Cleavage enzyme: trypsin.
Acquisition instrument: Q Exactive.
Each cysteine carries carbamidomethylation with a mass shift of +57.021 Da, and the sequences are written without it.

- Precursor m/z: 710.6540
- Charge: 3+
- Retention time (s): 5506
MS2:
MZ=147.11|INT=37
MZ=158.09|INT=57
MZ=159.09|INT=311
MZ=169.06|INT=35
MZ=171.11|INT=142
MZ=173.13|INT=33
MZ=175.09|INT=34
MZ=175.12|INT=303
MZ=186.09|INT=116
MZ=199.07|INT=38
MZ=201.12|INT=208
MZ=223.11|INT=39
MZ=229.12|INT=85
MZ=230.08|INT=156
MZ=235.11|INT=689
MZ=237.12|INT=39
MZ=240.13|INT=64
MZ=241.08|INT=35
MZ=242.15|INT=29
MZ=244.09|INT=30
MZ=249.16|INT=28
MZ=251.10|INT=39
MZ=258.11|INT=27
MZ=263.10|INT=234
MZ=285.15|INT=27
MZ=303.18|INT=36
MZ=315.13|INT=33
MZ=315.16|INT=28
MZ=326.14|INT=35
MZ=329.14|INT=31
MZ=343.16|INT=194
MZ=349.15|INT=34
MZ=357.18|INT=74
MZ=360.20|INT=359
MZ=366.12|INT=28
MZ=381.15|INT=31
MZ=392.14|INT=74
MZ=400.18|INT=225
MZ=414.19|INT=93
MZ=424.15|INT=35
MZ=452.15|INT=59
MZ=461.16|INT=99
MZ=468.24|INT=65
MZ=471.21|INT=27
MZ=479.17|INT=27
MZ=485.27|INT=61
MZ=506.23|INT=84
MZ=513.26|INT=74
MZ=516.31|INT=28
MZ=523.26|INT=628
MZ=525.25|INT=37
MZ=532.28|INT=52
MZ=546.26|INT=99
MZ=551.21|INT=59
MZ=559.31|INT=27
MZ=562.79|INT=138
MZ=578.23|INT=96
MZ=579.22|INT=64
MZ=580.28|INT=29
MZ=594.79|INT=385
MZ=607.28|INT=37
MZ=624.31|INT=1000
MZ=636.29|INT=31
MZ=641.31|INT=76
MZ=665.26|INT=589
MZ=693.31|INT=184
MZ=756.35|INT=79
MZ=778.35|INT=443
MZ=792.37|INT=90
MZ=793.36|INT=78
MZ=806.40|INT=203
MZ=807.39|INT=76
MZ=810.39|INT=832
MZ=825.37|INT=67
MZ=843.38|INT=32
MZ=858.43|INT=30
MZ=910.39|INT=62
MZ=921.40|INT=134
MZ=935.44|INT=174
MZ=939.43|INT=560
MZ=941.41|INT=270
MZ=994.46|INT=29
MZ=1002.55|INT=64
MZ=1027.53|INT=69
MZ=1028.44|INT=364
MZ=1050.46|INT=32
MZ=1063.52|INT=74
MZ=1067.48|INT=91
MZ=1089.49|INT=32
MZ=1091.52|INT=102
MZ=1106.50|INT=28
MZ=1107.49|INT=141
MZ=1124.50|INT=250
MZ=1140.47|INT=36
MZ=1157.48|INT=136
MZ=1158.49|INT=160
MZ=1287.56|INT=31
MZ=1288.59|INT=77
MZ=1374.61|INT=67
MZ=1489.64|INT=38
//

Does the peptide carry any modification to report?
None.

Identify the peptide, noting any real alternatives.
AVNDLQDSYGQEWTYGQR
Assignment confidence: very strong

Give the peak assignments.
158.09 -> y1-NH3, 159.09 -> immonium W, 171.11 -> b2, 175.12 -> y1, 186.09 -> GQ internal, 201.12 -> DL-CO internal, 223.11 -> SY-CO internal, 229.12 -> DL internal, 230.08 -> ND internal, 242.15 -> LQ internal, 244.09 -> QD internal, 251.10 -> SY internal, 258.11 -> QE internal, 285.15 -> b3, 303.18 -> y2, 315.13 -> GQE internal, 329.14 -> VND internal, 343.16 -> NDL internal, 349.15 -> YGQ internal, 357.18 -> DLQ internal, 360.20 -> y3, 366.12 -> DSY internal, 400.18 -> b4, 471.21 -> NDLQ internal, 485.27 -> a5, 506.23 -> y4-NH3, 513.26 -> b5, 523.26 -> y4, 607.28 -> y5-NH3, 624.31 -> y5, 756.35 -> b7, 793.36 -> y6-NH3, 810.39 -> y6, 825.37 -> b8-H2O, 843.38 -> b8, 939.43 -> y7, 1050.46 -> y8-NH3, 1067.48 -> y8, 1106.50 -> y9-H2O, 1107.49 -> y9-NH3, 1124.50 -> y9, 1287.56 -> y10, 1489.64 -> y12